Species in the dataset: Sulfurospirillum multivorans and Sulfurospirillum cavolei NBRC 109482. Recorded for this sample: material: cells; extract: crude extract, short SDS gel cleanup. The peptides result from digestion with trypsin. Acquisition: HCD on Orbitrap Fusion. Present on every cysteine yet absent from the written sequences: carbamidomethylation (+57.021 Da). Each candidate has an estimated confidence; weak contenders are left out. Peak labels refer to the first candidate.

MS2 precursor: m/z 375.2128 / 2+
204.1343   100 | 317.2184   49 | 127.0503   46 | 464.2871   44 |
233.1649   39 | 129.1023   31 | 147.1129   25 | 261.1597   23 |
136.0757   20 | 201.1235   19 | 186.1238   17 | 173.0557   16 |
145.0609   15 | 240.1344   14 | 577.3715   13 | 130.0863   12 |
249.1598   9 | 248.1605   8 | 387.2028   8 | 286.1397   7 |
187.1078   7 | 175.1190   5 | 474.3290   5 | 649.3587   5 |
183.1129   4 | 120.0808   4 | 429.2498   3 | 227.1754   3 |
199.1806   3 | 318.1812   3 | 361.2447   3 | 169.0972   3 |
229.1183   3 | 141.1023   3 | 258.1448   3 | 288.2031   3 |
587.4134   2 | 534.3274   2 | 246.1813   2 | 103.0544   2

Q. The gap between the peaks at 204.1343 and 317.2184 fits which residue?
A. The spacing of 113.0841 matches leucine or isoleucine (L/I), whose residue mass is 113.0841.

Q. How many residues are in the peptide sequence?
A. It has 7 residues.

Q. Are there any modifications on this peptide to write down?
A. Nope.

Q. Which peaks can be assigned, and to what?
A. imm(F) 120.0808, y1-H2O 129.1023, y1-NH3 130.0863, a2 145.0609, y1 147.1129, b2 173.0557, y2-H2O 186.1238, y2-NH3 187.1078, DL-CO internal 201.1235, y2 204.1343, DL internal 229.1183, LF-CO internal 233.1649, a3 258.1448, LF internal 261.1597, b3 286.1397, y3 317.2184, FIG internal 318.1812, y4 464.2871, y5 577.3715

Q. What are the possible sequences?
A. GDLFIGK
Confidence in the match: high, 99%

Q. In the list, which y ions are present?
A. y1, y2, y3, y4 and y5.

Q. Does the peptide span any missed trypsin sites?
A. Zero.